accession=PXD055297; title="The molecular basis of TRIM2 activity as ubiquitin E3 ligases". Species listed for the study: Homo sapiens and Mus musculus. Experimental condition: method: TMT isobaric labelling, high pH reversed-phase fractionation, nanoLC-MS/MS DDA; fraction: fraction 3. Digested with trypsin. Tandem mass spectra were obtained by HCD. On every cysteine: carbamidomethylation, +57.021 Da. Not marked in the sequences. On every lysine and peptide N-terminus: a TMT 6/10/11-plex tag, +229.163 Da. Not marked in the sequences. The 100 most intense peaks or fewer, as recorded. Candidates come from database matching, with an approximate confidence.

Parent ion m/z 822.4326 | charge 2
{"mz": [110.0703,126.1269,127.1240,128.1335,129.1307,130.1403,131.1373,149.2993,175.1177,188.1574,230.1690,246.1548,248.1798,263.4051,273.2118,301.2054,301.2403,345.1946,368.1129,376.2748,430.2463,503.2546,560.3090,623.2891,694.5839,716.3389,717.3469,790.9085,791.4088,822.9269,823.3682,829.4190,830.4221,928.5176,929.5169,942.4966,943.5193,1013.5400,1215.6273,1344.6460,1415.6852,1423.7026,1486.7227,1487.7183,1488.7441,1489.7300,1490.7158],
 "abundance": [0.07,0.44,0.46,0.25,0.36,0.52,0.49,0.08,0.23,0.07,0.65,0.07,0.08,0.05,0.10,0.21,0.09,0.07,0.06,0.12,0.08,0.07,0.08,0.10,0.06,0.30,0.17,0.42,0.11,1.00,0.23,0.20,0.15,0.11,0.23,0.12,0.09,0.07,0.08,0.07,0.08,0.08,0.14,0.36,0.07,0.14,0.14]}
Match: AENGDIIAQEQAR
Match confidence: 0.99
Alternative assignments: none
Modifications: only the fixed ones; Calculated mass: 1642.8478 Da; Error: +1.8 ppm; Share of listed intensity explained: 55%; Cleavages seen: 9 of 12; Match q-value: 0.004; Taxon: Mus musculus; Measured neutral mass: 1642.851 Da; Peptide ends: one end was not made by the enzyme; Order not shown by the fragments: N3-D5, E10-Q11
Marked peaks: [(126.13, "tag reporter"), (127.12, "tag reporter"), (128.13, "tag reporter"), (129.13, "tag reporter"), (130.14, "tag reporter"), (131.14, "tag reporter"), (175.12, "y1"), (230.17, "whole tag"), (246.15, "y2"), (273.21, "a1"), (301.21, "b1"), (430.25, "b2"), (503.25, "y4"), (716.34, "b5"), (717.35, "b5 M+1"), (829.42, "b6"), (830.42, "b6 M+1"), (928.52, "y8"), (942.50, "b7"), (1013.54, "b8")]